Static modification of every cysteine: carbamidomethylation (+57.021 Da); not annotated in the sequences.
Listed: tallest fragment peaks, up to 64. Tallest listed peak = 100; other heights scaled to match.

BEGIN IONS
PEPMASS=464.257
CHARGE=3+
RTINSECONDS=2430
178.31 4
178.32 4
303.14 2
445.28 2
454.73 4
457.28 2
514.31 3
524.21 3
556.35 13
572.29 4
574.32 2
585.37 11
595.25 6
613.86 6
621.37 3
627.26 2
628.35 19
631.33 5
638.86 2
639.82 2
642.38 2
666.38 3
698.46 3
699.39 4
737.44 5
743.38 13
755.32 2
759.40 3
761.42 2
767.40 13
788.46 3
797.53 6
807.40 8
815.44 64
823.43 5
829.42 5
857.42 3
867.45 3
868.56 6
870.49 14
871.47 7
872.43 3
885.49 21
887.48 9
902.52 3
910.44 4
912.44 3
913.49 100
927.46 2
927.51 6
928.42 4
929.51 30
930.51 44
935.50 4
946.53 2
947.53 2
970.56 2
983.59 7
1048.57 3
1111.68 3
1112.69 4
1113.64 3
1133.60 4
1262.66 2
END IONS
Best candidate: LQTPKIVADKDY
Assignment confidence: very high
PTMs: none
Monoisotopic mass: 1389.7504 Da
From protein: L-lactate dehydrogenase B chain (LDHB, P07195)
Organism: Homo sapiens
Observed mass: 1389.749 Da
Order not fixed by the main ion series: none
Matched peaks: 1048.57 = y9, 524.21 = z4, 595.25 = z5 +A, 807.40 = z7 +IV, 935.50 = z8 +K, 1133.60 = z10 +TP, 631.33 = z11^2 +Q, 457.28 = c4, 585.37 = c5 +K, 698.46 = c6 +I, 797.53 = c7 +V, 868.56 = c8 +A, 983.59 = c9 +D, 1111.68 = c10 +K, 556.35 = c10^2, 613.86 = c11^2 +D, 1262.66 = z11+H, 1112.69 = c10 iso1

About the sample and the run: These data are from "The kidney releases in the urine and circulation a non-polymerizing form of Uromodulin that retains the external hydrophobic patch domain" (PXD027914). This sample is of Homo sapiens origin. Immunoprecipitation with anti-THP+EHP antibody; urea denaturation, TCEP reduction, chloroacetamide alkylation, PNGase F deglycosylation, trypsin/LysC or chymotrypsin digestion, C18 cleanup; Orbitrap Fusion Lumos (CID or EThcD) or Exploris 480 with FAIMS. The proteins were cleaved with chymotrypsin. Fragmented by EThcD.